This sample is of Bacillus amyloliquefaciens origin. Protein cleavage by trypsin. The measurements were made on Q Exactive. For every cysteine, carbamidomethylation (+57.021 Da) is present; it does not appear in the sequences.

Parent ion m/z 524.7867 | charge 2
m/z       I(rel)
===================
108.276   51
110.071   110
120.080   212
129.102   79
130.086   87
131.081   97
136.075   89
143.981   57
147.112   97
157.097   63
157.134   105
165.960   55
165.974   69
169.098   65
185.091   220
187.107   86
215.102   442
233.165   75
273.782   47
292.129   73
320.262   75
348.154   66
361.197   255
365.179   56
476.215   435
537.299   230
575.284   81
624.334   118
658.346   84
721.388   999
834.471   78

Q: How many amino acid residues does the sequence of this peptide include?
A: 9 residues in total.

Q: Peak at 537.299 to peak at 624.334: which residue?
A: Here the gap is 87.035, a match for serine (S) with its residue mass of 87.032.

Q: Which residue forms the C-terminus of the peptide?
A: K (lysine).

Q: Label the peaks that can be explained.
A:
147.112: y(1)
537.299: y(4)
624.334: y(5)
721.388: y(6)
361.197: y(6)++
834.471: y(7)
215.102: b(2)
129.102: y(1)-H2O
130.086: y(1)-NH3
187.107: a(2)
157.097: int(PS-CO)
185.091: int(PS)
292.129: int(YQ)
348.154: int(PSY)
476.215: int(PSYQ)
575.284: int(PSYQV)
136.075: immonium Y

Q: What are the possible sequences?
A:
- VDIPSYQVK (confidence 0.99)